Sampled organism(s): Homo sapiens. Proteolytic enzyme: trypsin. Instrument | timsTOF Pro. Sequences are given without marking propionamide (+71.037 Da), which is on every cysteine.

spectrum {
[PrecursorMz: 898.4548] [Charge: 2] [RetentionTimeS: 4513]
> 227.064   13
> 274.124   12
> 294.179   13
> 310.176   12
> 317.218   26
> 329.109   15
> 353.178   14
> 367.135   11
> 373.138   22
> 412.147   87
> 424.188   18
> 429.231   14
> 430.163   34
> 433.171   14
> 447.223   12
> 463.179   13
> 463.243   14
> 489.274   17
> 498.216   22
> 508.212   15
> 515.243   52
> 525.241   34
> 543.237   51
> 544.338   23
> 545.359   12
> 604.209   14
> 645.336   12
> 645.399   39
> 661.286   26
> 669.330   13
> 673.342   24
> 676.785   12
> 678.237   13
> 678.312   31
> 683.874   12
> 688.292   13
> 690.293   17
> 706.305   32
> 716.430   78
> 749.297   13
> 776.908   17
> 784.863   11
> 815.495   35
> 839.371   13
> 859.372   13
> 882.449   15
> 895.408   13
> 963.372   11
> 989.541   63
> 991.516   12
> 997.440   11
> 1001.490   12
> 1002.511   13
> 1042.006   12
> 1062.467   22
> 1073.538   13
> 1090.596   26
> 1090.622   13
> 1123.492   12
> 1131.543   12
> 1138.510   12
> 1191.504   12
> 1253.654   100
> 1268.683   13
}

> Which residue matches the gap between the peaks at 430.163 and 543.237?
The difference is 113.074, which corresponds to leucine or isoleucine (L/I), residue mass 113.084.

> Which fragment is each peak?
317.218 → y3+
544.338 → y5+
645.399 → y6+
716.430 → y7+
815.495 → y8+
989.541 → y9+
1090.596 → y10+
1253.654 → y11+
683.874 → y12++
373.138 → b3+
430.163 → b4+
543.237 → b5+
706.305 → b6+
227.064 → b2-H2O+
412.147 → b4-H2O+
688.292 → b6-H2O+
963.372 → b8-H2O+
1062.467 → b9-H2O+
515.243 → a5+
678.312 → a6+
274.124 → int CV

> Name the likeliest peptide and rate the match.
EDQGIYTCVATNILGK (almost certain)